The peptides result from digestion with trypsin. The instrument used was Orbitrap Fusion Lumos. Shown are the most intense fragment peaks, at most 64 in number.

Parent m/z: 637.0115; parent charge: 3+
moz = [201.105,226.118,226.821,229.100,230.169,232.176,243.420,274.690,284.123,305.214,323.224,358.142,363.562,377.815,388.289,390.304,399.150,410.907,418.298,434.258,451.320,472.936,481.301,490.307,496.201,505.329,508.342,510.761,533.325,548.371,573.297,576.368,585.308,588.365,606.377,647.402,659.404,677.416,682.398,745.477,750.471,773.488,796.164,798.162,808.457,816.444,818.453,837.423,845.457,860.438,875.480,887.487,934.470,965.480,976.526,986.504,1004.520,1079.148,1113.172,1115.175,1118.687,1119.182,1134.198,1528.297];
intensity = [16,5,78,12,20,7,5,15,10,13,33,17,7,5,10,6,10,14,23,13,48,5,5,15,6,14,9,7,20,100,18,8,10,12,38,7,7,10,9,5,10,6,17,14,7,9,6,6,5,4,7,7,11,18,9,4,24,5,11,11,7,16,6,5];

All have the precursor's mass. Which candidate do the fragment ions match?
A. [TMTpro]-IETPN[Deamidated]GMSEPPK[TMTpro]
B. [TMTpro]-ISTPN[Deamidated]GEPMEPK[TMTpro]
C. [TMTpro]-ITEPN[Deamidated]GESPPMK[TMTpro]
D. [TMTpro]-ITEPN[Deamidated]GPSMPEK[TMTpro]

B. Matched b and y ions per candidate: 4 for A, 11 for B, 2 for C and 4 for D.

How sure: 0.95
Assignments: 451.32 y1 | 548.37 y2 | 274.69 y2++ | 677.42 y3 | 808.46 y4 | 418.30 b1 | 505.33 b2 | 606.38 b3 | 818.45 b5 | 875.48 b6 | 1004.52 b7 | 659.40 y3-H2O | 588.37 b3-H2O | 986.50 b7-H2O | 390.30 a1 | 976.53 a7 | 284.12 int. GEP | 358.14 int. EPM | 399.15 int. PN[Deamidated]GE | 496.20 int. PN[Deamidated]GEP | 305.21 cleaved tag